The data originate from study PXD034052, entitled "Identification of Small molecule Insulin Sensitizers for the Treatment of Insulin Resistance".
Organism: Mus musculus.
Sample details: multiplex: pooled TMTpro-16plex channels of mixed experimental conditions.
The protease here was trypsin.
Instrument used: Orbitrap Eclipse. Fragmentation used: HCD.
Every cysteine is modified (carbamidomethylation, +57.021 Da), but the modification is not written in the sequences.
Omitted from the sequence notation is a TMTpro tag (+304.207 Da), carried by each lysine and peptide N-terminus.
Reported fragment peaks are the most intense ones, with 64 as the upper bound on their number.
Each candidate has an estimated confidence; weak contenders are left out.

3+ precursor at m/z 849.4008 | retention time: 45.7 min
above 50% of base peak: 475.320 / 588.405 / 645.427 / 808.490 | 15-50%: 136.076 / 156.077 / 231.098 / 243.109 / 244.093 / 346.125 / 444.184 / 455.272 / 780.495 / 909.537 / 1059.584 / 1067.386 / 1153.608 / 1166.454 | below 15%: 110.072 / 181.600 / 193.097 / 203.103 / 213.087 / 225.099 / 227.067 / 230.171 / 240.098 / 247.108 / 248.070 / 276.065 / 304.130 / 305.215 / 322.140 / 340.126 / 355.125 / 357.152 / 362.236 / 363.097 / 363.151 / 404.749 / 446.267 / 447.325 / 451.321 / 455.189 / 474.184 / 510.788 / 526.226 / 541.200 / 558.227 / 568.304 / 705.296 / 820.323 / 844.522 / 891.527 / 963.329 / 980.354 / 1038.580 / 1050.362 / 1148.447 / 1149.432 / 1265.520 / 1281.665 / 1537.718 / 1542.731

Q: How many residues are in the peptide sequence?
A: Residue count: 20.

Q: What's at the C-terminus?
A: Residue: histidine (H).

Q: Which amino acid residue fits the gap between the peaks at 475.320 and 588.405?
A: That is a gap of 113.085, so it matches leucine or isoleucine (L/I) (residue mass 113.084).

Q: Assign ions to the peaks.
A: {"y1 +H": 156.077, "y2 +S": 243.109, "y3 +N": 357.152, "y4 +S": 444.184, "y5 +N": 558.227, "y6 +F": 705.296, "y7 +D": 820.323, "y8 +C": 980.354, "y9 +S": 1067.386, "y10 +V": 1166.454, "y11 +V": 1265.520, "b1 +G": 362.236, "b2 +I": 475.320, "b3 +L": 588.405, "b4 +G": 645.427, "b5 +Y": 808.490, "b6 +T": 909.537, "b7 +E": 1038.580, "b8 +D": 1153.608, "b9 +Q": 1281.665, "y2-H2O": 225.099, "y3-NH3": 340.126, "y5-NH3": 541.200, "y8-NH3": 963.329, "y9-NH3": 1050.362, "y10-H2O": 1148.447, "y10-NH3": 1149.432, "b6-H2O": 891.527, "a2": 447.325, "a5": 780.495, "int TE-CO": 203.103, "int TE-H2O": 213.087, "int TE": 231.098, "int DQ": 244.093, "int SC": 248.070, "int CD": 276.065, "int GYT-H2O": 304.130, "int GYT": 322.140, "int TED": 346.125, "int SCD": 363.097, "int TEDQ": 474.184, "imm H": 110.072, "imm Y": 136.076, "cleaved tag": 305.215}

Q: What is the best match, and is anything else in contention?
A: GILGYTEDQVVSCDFNSNSH
Estimated probability: 99%
Alternatives: none

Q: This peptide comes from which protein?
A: Glyceraldehyde-3-phosphate dehydrogenase (Gapdh, P16858), residues 270 to 289 (shared; other genes: 4).